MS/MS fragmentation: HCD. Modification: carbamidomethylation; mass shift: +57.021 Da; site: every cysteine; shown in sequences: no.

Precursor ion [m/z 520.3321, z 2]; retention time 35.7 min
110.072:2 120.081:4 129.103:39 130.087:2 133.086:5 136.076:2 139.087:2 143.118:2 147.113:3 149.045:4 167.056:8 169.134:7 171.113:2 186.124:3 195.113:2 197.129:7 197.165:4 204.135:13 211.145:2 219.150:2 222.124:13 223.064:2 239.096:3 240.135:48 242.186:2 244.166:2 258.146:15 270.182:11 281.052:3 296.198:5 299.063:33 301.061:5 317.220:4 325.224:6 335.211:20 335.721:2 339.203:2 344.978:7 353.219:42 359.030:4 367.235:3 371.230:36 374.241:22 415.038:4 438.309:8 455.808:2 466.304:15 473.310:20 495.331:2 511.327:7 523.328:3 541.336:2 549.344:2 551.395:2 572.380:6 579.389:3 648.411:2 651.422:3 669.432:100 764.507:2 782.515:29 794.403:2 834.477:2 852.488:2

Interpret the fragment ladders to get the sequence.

Neutral mass 1038.650 Da (precursor m/z 520.3321, 2+).

y ions, from the C-terminus, starting at water plus a proton (19.018):
y1 147.113: +128.095 = K
y2 204.135: +57.022 = G
y3 317.220: +113.085 = L/I
y4 374.241: +57.021 = G
y5 473.310: +99.069 = V
y6 572.380: +99.070 = V
y7 669.432: +97.052 = P
y8 782.515: +113.083 = L/I
From the last y ion up to MH+: 257.14 = a gap consistent with E + K, or R + T

We read the b series from the N-terminus, starting from a proton (1.007):
b2 258.146: +257.139 = a gap consistent with E + K, or R + T
b3 371.230: +113.084 = L/I

Result: <gap 257.139>LPVVGLGK, incomplete where a mass is shown. Mass does not tell L from I, so L stands for either.

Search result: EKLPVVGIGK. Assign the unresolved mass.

EK accounts for the 257.139 gap (calc. 257.138).
The peptide's calculated mass is 1038.644 Da.

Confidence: 0.99
Interpreted peaks: y(1) +K 147.11; y(2) +G 204.14; y(3) +I 317.22; y(4) +G 374.24; y(5) +V 473.31; y(6) +V 572.38; y(7) +P 669.43; y(8) +L 782.52; y(9)^2 +K 455.81; b(2) +EK 258.15; b(3) +L 371.23; y(1)-H2O 129.10; y(1)-NH3 130.09; y(2)-H2O 186.12; b(2)-H2O 240.14; b(3)-H2O 353.22; b(5)-H2O 549.34; b(6)-H2O 648.41; precursor-H2O^2 511.33; int(GI-CO) 143.12; int(PV-CO) 169.13; int(GI) 171.11; int(PV) 197.13; int(LP) 211.15; int(KL) 242.19; int(VGI) 270.18; int(PVV) 296.20; int(KLPV) 438.31; int(PVVGI) 466.30; int(PVVGIG) 523.33